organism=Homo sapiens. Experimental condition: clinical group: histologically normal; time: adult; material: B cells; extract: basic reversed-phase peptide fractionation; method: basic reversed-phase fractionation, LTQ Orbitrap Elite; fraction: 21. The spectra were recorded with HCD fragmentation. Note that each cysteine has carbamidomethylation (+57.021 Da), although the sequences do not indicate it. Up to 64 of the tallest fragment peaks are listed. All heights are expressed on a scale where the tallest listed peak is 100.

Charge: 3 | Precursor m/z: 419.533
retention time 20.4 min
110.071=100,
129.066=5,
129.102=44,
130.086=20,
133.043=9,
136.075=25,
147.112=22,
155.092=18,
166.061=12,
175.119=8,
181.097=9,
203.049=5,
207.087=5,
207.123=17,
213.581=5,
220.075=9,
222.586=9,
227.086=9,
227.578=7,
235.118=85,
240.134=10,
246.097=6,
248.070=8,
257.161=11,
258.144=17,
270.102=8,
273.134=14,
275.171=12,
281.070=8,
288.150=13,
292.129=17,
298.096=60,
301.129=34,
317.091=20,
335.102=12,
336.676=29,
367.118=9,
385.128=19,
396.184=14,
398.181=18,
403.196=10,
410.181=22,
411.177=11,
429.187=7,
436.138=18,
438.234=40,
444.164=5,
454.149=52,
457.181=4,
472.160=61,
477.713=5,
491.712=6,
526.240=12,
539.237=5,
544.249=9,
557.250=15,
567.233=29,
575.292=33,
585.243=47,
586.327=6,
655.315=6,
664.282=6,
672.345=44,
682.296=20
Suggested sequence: HCSSLPHYQK (prob. 0.99)
Modified residues: only the fixed ones
Elemental formula: C54H81N17O16S
Calculated monoisotopic mass: 1255.5768 Da
From protein: Matrin-3 (MATR3, P43243)
Residues: 820-829
Measured neutral mass: 1255.577 Da
Ions assigned: 110.07 -> imm. H | 129.10 -> y1-H2O | 130.09 -> y1-NH3 | 133.04 -> imm. C(cam) | 136.08 -> imm. Y | 147.11 -> y1 | 207.12 -> int(PH-CO) | 220.08 -> int(CS-CO) | 227.58 -> b4-H2O²⁺ | 235.12 -> int(PH) | 248.07 -> int(CS) | 257.16 -> y2-H2O | 258.14 -> y2-NH3 | 270.10 -> a2 | 273.13 -> int(HY-CO) | 275.17 -> y2 | 288.15 -> y4²⁺ | 292.13 -> int(YQ) | 298.10 -> b2 | 301.13 -> int(HY) | 317.09 -> int(CSS-H2O) | 335.10 -> int(CSS) | 336.68 -> y5²⁺ | 367.12 -> b3-H2O | 385.13 -> b3 | 398.18 -> int(PHY) | 410.18 -> b7²⁺ | 429.19 -> int(HYQ) | 438.23 -> y3 | 444.16 -> a4 | 454.15 -> b4-H2O | 472.16 -> b4 | 491.71 -> b8²⁺ | 526.24 -> int(PHYQ) | 557.25 -> a5 | 567.23 -> b5-H2O | 575.29 -> y4 | 585.24 -> b5 | 655.32 -> y5-NH3 | 664.28 -> b6-H2O | 672.35 -> y5 | 682.30 -> b6